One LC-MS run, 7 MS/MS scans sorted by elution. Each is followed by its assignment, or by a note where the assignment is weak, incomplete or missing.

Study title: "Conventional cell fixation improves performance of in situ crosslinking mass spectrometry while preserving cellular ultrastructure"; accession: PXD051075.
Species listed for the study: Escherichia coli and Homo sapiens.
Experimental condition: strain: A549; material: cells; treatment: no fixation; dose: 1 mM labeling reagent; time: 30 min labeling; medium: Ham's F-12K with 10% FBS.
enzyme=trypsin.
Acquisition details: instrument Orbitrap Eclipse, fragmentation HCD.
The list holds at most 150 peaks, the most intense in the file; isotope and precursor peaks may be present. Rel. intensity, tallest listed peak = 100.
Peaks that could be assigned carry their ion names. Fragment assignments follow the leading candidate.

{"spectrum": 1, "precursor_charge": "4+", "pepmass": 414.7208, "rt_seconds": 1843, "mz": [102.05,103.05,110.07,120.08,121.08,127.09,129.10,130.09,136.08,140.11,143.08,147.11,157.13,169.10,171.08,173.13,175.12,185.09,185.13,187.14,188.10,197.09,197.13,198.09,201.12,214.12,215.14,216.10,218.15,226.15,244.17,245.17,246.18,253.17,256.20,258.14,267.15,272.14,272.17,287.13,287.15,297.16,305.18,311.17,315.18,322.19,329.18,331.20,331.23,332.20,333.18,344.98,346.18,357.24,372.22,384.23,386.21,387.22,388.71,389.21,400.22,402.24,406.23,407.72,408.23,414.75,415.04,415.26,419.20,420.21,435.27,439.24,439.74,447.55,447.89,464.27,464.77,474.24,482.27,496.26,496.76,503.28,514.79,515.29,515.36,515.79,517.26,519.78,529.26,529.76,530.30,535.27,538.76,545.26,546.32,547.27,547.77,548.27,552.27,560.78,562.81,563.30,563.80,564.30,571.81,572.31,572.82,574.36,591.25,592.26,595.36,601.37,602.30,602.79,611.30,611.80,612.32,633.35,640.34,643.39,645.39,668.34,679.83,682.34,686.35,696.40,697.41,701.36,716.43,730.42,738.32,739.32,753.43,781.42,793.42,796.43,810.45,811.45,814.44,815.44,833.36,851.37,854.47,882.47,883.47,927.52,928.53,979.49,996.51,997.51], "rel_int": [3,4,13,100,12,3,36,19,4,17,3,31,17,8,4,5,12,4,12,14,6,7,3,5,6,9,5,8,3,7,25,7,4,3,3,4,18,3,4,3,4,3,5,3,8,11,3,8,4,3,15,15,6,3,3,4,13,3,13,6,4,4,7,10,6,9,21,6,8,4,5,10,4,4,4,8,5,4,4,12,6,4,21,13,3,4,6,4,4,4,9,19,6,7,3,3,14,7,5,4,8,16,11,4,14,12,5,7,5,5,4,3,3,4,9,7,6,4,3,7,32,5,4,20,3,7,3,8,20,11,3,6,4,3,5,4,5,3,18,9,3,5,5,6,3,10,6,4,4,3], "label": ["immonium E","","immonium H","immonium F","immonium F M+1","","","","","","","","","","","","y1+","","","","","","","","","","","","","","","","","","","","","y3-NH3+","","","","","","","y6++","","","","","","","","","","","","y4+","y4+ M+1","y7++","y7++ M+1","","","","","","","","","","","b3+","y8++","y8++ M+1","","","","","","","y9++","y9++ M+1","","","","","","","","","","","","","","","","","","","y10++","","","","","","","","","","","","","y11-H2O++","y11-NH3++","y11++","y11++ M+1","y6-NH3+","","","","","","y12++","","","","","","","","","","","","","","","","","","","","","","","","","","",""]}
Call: LK(+56.03)HTENTFSRPGGR
Conf.: favoured

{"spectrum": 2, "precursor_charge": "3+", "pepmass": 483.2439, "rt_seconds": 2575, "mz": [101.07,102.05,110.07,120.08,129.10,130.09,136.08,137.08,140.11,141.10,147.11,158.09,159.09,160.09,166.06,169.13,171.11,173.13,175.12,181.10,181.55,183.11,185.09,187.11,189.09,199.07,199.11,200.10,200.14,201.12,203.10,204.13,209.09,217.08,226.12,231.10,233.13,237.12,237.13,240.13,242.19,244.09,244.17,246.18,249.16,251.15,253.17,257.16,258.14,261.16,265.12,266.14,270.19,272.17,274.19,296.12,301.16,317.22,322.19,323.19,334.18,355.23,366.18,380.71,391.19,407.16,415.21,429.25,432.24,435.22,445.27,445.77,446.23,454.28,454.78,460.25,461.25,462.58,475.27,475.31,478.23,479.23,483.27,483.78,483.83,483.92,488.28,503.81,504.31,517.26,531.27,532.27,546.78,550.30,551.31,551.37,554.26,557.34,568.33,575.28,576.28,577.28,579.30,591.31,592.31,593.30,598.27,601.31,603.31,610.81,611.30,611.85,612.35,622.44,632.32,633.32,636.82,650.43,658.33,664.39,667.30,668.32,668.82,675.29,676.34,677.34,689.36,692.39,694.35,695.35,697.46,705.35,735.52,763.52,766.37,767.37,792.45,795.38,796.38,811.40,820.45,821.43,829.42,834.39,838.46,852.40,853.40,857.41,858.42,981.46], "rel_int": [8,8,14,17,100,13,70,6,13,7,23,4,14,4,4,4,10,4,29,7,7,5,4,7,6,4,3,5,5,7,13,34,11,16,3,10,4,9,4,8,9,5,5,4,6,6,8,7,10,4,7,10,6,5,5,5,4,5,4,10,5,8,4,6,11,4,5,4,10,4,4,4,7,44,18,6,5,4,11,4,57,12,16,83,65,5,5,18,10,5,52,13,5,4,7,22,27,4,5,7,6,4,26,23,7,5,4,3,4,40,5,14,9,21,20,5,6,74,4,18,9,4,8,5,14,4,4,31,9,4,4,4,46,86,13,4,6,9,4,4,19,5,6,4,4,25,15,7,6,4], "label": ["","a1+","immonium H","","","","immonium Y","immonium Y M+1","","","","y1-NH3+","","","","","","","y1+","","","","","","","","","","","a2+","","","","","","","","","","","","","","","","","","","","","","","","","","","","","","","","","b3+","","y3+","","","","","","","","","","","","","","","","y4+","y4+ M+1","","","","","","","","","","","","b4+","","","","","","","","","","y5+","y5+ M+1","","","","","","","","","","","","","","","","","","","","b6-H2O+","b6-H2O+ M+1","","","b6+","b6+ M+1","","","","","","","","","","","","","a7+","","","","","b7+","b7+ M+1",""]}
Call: EVHK(+56.03)SGYLSSER
Conf.: favoured

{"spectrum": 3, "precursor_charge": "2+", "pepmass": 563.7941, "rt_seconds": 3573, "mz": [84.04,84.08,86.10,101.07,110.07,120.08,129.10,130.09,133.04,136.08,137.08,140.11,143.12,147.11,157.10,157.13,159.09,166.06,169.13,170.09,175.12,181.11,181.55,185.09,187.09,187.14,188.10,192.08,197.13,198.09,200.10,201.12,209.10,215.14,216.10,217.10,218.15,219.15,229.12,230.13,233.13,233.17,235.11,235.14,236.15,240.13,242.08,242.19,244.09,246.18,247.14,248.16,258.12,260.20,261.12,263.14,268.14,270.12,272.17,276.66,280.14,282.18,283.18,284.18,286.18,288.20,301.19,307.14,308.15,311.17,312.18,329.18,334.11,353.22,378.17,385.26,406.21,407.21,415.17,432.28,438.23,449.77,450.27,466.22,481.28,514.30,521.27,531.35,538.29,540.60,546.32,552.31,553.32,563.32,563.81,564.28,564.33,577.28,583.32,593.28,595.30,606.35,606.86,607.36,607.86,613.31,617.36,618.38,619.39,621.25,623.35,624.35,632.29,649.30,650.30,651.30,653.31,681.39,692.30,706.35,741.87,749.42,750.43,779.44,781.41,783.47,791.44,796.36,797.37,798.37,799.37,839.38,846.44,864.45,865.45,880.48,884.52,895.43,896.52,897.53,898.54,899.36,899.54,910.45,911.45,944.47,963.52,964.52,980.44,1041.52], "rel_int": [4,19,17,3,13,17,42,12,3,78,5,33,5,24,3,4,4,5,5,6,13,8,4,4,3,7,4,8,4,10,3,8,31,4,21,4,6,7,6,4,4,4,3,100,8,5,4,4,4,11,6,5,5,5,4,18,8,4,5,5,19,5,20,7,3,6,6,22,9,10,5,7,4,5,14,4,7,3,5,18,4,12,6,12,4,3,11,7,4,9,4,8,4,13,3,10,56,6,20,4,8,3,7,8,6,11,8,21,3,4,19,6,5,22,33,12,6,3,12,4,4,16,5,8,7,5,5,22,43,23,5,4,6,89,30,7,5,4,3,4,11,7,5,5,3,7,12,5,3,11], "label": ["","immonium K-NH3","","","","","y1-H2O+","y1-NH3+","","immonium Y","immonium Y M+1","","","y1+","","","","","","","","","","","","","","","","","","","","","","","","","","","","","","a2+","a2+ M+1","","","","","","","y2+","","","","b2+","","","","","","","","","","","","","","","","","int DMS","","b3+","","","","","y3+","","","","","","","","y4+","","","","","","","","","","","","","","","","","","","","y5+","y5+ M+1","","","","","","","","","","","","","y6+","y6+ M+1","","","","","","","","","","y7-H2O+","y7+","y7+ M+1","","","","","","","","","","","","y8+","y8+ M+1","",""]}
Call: YVDMSVK(+56.03)TK
Conf.: probable
Share of listed intensity explained: 33% | Cleavages seen: 8 of 8

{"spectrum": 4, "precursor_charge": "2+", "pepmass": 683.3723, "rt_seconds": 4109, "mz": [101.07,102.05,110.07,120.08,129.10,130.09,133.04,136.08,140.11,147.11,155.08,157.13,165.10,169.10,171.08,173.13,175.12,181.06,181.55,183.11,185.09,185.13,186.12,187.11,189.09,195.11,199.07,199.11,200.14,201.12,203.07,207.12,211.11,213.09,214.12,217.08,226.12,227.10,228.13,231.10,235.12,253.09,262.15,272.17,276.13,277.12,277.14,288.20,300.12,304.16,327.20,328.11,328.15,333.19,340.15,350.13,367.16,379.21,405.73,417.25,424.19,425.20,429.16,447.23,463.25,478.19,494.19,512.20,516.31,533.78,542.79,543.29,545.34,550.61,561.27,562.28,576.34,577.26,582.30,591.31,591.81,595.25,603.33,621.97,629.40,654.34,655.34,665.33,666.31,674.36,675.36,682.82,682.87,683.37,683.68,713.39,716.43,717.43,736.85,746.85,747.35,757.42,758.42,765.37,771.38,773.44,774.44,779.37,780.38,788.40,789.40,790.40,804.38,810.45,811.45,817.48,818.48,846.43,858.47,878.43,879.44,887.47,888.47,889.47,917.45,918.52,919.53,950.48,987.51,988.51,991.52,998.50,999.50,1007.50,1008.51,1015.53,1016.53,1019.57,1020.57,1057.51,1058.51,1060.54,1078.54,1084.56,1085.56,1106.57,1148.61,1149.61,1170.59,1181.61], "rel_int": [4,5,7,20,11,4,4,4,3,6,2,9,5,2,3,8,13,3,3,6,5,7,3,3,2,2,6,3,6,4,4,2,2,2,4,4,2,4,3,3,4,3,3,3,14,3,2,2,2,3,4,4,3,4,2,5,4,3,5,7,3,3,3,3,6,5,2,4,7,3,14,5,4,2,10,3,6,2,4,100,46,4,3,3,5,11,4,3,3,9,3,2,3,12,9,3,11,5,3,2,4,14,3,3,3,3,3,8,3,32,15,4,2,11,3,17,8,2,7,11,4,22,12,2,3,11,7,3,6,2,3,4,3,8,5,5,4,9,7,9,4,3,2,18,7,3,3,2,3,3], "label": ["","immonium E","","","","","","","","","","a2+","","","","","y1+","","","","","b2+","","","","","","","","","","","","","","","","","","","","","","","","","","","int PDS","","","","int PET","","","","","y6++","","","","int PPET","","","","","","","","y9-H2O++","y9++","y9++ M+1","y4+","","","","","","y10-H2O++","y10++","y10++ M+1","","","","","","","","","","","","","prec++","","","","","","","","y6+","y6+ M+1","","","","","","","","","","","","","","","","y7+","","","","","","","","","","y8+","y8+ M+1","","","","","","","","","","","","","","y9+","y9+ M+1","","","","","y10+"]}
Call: IAPPETPDSK(+56.03)VR
Conf.: probable
Share of listed intensity explained: 31% | Cleavages seen: 7 of 11

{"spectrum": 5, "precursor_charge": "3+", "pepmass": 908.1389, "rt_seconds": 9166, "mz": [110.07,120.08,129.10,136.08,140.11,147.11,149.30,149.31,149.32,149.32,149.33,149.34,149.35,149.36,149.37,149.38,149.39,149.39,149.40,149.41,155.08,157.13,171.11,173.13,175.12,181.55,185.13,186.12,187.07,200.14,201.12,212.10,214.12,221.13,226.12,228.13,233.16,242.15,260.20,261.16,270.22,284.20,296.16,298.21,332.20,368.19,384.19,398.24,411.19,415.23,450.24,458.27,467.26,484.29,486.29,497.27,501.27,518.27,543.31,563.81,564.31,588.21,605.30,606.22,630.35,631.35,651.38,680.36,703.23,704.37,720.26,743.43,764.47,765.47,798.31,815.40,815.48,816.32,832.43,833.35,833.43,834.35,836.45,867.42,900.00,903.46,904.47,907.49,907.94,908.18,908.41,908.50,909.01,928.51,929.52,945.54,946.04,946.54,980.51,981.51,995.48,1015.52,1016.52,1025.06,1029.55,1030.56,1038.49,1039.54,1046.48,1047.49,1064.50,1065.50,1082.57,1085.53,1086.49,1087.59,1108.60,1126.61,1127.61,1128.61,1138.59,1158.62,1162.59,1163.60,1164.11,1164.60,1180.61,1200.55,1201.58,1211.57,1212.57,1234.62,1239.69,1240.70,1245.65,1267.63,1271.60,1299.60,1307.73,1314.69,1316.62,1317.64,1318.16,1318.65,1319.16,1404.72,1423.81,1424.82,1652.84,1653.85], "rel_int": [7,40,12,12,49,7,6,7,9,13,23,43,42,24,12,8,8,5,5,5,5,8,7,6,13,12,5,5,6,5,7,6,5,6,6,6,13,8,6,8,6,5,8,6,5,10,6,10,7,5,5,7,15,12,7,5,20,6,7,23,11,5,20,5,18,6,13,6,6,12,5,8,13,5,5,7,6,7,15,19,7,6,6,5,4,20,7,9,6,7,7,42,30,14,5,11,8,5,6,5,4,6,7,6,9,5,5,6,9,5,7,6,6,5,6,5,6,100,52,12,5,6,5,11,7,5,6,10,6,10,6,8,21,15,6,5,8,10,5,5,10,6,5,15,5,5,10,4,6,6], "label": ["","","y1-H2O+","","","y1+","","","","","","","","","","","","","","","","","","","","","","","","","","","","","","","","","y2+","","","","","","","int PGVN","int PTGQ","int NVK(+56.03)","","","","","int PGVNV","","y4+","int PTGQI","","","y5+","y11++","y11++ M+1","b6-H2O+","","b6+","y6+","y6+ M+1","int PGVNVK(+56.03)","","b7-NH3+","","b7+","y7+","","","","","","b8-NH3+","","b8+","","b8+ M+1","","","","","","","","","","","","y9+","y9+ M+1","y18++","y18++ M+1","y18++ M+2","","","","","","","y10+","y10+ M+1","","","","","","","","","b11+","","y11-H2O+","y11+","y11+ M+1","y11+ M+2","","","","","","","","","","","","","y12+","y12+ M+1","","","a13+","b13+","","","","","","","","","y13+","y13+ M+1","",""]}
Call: SSGC(+57.02)DVNLPGVNVK(+56.03)LPTGQISGPEIK
Conf.: probable
Share of listed intensity explained: 33% | Cleavages seen: 15 of 25

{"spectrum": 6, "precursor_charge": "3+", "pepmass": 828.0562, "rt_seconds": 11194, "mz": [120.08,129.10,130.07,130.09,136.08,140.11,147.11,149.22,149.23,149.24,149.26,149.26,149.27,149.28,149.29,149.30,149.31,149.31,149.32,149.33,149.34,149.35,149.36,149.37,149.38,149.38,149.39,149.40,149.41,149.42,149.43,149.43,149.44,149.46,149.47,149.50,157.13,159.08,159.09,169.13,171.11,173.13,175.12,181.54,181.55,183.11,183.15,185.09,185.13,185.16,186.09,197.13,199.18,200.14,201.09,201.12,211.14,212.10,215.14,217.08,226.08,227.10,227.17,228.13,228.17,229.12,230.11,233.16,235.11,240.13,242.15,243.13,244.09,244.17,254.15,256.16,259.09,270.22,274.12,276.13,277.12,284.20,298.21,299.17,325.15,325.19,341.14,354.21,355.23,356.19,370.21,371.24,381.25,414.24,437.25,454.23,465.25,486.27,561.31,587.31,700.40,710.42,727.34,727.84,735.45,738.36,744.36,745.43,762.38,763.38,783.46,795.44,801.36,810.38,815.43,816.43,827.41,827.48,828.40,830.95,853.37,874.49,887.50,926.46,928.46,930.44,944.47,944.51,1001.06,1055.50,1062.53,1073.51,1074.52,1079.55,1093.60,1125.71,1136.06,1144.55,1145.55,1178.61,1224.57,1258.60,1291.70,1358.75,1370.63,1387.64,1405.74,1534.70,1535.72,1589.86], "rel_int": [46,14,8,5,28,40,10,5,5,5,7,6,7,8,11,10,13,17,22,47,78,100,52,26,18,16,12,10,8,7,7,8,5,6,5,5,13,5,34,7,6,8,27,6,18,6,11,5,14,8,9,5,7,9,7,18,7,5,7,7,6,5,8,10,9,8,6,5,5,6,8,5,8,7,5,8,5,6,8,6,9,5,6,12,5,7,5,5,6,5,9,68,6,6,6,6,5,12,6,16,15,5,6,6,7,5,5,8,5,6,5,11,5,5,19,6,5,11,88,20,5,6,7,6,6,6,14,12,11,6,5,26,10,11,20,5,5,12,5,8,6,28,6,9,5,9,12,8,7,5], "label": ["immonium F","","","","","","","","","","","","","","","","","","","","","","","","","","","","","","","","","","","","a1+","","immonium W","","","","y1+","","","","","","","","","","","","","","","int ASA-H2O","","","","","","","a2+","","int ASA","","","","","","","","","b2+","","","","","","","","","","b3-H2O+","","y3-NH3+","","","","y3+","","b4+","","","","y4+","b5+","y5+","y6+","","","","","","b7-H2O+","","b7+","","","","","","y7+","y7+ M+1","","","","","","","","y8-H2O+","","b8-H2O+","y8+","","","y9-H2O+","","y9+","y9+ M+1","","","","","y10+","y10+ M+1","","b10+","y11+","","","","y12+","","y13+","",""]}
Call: K(+56.03)ASAFNSWFENAEEDLTDPVR
Conf.: favoured
Runners-up: (+56.03)-KASAFNSWFENAEEDLTDPVR (outside chance)
The fragments leave the site open.

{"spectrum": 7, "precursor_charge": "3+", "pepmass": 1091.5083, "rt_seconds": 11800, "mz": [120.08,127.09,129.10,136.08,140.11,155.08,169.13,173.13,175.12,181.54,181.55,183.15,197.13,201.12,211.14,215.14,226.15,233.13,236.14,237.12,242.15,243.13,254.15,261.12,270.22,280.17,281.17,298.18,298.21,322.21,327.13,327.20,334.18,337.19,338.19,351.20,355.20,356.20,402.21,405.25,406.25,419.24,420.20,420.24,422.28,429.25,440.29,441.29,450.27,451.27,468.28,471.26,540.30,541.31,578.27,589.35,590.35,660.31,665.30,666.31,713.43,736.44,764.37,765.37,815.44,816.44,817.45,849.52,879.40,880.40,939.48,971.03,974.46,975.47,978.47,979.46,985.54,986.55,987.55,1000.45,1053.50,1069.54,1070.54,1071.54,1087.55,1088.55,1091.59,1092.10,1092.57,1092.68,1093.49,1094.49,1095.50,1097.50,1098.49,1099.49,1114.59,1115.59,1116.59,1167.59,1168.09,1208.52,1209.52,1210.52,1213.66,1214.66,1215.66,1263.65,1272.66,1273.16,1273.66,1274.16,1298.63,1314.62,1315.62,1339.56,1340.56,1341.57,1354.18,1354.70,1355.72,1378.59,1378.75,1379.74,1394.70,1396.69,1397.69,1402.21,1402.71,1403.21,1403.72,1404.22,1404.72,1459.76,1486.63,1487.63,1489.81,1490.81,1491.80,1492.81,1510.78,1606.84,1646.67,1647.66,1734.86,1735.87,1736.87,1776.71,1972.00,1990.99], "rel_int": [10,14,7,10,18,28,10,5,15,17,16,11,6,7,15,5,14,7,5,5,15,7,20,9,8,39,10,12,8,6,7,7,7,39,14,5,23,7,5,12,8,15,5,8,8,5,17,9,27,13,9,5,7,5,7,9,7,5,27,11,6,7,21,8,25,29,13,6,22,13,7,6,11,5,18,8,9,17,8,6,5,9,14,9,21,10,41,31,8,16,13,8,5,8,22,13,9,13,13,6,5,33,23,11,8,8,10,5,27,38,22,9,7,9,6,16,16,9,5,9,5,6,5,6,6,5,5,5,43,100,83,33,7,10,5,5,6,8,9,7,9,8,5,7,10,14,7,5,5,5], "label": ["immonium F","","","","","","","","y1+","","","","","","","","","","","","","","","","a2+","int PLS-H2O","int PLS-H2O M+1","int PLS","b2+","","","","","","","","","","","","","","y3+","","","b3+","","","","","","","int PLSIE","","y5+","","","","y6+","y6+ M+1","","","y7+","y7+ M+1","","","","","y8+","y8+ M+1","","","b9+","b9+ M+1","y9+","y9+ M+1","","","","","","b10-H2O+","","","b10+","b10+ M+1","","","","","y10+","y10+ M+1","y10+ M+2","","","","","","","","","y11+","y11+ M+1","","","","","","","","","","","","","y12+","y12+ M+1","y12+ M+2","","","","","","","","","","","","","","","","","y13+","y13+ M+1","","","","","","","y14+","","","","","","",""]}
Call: K(+56.03)LMSANASDLPLSIEC(+57.02)FMN(+0.98)DVDVSGTMNR
Conf.: uncertain